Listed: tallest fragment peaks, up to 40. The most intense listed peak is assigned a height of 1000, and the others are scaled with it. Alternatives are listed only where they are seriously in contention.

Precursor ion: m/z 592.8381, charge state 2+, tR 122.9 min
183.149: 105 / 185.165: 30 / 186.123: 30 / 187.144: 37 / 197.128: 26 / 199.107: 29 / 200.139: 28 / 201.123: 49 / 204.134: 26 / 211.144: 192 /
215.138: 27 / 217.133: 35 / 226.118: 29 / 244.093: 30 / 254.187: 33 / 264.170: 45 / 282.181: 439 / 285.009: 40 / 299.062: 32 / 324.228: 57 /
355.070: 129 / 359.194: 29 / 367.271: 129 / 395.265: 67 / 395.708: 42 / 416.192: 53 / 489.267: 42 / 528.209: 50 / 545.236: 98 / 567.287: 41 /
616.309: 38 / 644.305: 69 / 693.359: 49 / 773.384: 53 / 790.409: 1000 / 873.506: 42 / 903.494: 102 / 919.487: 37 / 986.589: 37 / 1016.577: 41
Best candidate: APLIPGFNEVK
Posterior probability: 99%
Elemental formula: C56H89N13O15; Monoisotopic mass: 1183.6601 Da; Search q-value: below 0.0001; From protein: Homoserine kinase (thrB, Q8KAW7); Protein positions: 245-255; Protein's organism: Chlorobaculum tepidum; Precursor neutral mass: 1183.662 Da; Order not fixed by the main ion series: A1-P2, G6-F7, N8-K11
What each peak is:
m/z 489.267: y4+
m/z 693.359: y6+
m/z 790.409: y7+
m/z 395.708: y7++
m/z 903.494: y8+
m/z 1016.577: y9+
m/z 282.181: b3+
m/z 395.265: b4+
m/z 773.384: y7-NH3+
m/z 264.170: b3-H2O+
m/z 254.187: a3+
m/z 367.271: a4+
m/z 183.149: internal-PL-CO
m/z 211.144: internal-PL
m/z 244.093: internal-NE
m/z 324.228: internal-PLI
m/z 416.192: internal-PGFN
m/z 545.236: internal-PGFNE
m/z 644.305: internal-PGFNEV

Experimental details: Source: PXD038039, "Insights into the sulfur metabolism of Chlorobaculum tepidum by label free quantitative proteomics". Sample origin: Chlorobaculum tepidum TLS. Sample conditions: material: whole cell lysate; time: 20 hours post incubation. The protein sample was treated with trypsin for digestion. Fragmentation used: HCD.